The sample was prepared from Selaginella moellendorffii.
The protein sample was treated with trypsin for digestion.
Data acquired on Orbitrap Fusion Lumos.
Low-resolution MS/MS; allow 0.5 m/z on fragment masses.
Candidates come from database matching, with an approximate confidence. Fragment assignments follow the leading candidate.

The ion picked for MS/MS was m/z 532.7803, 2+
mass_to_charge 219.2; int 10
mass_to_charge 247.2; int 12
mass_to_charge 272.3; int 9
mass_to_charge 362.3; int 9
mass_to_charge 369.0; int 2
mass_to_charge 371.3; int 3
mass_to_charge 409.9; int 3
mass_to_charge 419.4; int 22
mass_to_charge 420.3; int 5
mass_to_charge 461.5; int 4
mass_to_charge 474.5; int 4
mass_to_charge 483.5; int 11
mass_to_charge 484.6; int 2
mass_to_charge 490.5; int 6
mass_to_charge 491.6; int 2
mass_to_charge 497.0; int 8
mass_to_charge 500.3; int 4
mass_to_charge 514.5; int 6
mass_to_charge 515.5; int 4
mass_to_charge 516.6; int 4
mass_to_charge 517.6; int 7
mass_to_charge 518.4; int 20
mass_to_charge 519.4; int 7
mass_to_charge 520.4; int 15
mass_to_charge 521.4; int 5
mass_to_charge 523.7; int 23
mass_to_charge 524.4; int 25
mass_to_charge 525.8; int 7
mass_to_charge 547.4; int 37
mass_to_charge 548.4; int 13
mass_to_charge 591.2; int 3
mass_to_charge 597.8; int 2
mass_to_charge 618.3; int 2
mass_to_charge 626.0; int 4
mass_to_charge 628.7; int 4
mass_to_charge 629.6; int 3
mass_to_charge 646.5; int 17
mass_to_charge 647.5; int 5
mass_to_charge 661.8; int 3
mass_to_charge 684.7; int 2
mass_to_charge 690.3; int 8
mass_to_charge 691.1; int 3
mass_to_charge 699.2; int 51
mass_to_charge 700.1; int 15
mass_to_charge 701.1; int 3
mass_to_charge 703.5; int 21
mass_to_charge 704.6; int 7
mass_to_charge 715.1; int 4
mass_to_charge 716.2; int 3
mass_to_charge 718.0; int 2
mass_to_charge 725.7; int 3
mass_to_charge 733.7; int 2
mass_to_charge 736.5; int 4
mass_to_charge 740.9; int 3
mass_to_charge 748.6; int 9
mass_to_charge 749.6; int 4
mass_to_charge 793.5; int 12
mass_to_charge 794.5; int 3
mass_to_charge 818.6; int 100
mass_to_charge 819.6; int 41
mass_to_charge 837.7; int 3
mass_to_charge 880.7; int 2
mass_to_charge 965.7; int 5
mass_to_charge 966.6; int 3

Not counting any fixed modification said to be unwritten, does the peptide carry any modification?
Negative.

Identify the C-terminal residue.
Arginine [R].

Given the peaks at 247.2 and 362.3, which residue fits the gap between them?
Difference 115.1, in line with aspartate (D) (residue mass 115.0).

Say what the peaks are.
mz,ion
219.2,a2
247.2,b2
272.3,y2
362.3,b3
409.9,y7(2+)
419.4,y3 or b4
483.5,y8(2+)
518.4,b5
519.4,b5 iso1
523.7,prec-H2O(2+)
547.4,y4
548.4,y4 iso1
646.5,y5 or b6
703.5,y6
704.6,y6 iso1
793.5,b7
794.5,b7 iso1
818.6,y7
819.6,y7 iso1
965.7,y8
966.6,y8 iso1

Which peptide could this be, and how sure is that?
VFDGVQFPR [firm]

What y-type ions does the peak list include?
y2, y4, y6, y7 and y8.

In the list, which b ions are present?
b2, b3, b5 and b7.

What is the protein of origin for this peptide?
TauD/TfdA-like domain-containing protein (SELMODRAFT_131940, D8RCF9), residues 17 to 25.

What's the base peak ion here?
Ion y7 is the peak at m/z 818.6: the last 7 residues (DGVQFPR), charge 1+.